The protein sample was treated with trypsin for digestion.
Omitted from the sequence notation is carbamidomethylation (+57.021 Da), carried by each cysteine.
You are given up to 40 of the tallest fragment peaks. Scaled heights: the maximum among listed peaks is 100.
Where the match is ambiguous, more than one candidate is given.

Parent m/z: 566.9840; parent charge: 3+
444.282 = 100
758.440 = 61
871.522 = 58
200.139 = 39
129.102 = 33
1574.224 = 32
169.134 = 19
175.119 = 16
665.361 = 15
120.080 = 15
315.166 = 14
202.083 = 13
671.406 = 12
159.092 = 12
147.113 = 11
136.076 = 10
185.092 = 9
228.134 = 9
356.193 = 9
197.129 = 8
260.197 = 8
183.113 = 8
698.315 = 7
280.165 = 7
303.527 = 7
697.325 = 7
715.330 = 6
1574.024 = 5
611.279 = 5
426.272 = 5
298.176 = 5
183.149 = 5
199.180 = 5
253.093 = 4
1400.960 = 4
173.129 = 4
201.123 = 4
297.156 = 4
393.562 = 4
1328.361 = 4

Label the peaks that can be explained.
y1+ +K 147.113 | y2+ +I 260.197 | y4+ +PS 444.282 | y6+ +NI 671.406 | y7+ +S 758.440 | y8+ +I 871.522 | b2+ +NL 228.134 | b3+ +Q 356.193 | b7+ 715.330 | y1-H2O+ 129.102 | y4-H2O+ 426.272 | b6-NH3+ 611.279 | b7-H2O+ 697.325 | b7-NH3+ 698.315 | a2+ 200.139 | internal SI-CO 173.129 | internal SI-H2O 183.113 | internal PS 185.092 | internal SI 201.123 | internal NS 202.083 | internal IPS-H2O 280.165 | internal NSI-H2O 297.156 | internal IPS 298.176 | internal NSI 315.166

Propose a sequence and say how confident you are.
NLQGTNSIISNIPSIK
How sure: 0.99